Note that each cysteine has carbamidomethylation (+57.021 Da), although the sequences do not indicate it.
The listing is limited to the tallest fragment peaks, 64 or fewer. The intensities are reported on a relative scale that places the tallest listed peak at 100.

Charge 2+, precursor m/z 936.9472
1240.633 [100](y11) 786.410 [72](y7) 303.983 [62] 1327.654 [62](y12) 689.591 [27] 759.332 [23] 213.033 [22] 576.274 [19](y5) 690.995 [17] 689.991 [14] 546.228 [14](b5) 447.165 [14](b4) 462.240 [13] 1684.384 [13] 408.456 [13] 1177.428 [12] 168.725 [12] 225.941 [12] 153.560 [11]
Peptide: NGQM[Oxidation]VSPQTQPINTEGR
Confidence: fairly confident, 90%
PTMs: oxidation on M4
Molecular formula: C75H125N25O29S
Calculated monoisotopic mass: 1871.8796 Da
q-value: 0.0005
Measured neutral mass: 1871.880 Da

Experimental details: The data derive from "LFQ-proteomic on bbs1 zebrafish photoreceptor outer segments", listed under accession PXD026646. In terms of species, the sample is from Danio rerio. Peptides were produced with trypsin as the protease. The measurements used Q Exactive HF as the mass spectrometer and HCD for fragmentation.